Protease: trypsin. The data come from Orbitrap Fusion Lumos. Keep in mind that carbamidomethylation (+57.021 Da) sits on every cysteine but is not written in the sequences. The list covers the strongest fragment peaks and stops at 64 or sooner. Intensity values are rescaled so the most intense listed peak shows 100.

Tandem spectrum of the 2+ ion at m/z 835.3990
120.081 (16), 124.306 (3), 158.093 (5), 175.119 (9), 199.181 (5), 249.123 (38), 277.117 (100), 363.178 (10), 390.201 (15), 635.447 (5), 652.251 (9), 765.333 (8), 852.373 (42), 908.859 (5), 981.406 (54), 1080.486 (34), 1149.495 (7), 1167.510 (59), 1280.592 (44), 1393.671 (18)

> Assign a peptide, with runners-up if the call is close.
{"FEILSVESLCEGMR": "99%"}

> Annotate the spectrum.
immonium F (120.081), y1-NH3 (158.093), y1 (175.119), a2 (249.123), b2 (277.117), y3 (363.178), b3 (390.201), y5 (652.251), y6 (765.333), y7 (852.373), y8 (981.406), y9 (1080.486), y10-H2O (1149.495), y10 (1167.510), y11 (1280.592), y12 (1393.671)

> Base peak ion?
Assignment for m/z 277.117: b2, i.e. the first 2 residues (FE), charge 1+.

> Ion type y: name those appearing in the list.
y1, y3, y5, y6, y7, y8, y9, y10, y11 and y12.